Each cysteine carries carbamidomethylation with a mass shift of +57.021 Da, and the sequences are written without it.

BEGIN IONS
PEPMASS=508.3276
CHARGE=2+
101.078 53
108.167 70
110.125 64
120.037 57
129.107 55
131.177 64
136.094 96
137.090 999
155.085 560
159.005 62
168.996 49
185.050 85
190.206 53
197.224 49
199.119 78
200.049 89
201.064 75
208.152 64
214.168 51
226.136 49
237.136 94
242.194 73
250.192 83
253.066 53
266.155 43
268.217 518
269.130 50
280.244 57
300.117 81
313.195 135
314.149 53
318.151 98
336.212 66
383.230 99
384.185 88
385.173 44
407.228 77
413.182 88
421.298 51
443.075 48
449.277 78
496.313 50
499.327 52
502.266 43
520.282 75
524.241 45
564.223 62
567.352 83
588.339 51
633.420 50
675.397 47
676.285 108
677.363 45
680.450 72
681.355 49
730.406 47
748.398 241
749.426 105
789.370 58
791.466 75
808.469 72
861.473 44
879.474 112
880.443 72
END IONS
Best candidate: K[Label:13C(6)15N(2)]AQIAIDIK[Label:13C(6)15N(2)]
Est. probability: 0.99
Modified residues: a heavy SILAC label on K1 and a heavy SILAC label on K9
Chemical formula: C33[13C]12H82N8[15N]4O13
Error: -0.2 ppm
Bonds covered: 6 of 8
Protein match: Exosome RNA helicase MTR4 (MTREX, P42285)
Residues: 825-833
Taxon: Homo sapiens
Observed mass: 1014.641 Da
Peak labels:
b2: 208.152
y2: 268.217
b3: 336.212
y3: 383.230
y4: 496.313
precursor-18(2+): 499.327
y5: 567.352
b6: 633.420
y6: 680.450
b7-18: 730.406
y7-17: 791.466

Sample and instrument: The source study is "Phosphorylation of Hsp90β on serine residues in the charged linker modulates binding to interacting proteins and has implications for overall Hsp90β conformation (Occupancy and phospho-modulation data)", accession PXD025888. Source organism: Homo sapiens. Measured on Orbitrap Fusion.